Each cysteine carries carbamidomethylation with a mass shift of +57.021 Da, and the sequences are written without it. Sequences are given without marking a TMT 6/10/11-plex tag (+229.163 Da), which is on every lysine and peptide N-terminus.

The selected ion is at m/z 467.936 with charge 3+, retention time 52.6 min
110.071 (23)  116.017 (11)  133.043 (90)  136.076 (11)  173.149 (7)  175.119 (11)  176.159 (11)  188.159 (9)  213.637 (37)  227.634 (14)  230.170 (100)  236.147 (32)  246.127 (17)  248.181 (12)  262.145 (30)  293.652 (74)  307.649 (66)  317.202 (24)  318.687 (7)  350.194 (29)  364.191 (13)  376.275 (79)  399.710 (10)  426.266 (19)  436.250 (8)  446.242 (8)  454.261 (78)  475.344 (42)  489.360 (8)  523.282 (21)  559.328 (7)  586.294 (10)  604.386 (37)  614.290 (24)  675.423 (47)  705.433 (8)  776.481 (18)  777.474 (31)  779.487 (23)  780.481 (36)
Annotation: 110.071 [immonium H]; 133.043 [immonium C(cam)]; 227.634 [b2^2+]; 230.170 [cleaved tag]; 307.649 [b3^2+]; 317.202 [b1]; 364.191 [b4^2+]; 376.275 [y1]; 399.710 [b5^2+]; 426.266 [a2]; 436.250 [b2-H2O]; 454.261 [b2]; 475.344 [y2]; 586.294 [a3]; 604.386 [y3]; 614.290 [b3]; 675.423 [y4]
Proposed peptides:
1) SHCIAEVK (prob. 99%)
Explained intensity: 60%
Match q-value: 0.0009
Order not shown by the fragments: none

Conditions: Sampled organism(s): Equus caballus. The sample: material: saliva; mixed conditions: acute abdominal disease and healthy horses with pooled internal standard. enzyme=trypsin. Recorded on Q Exactive Plus.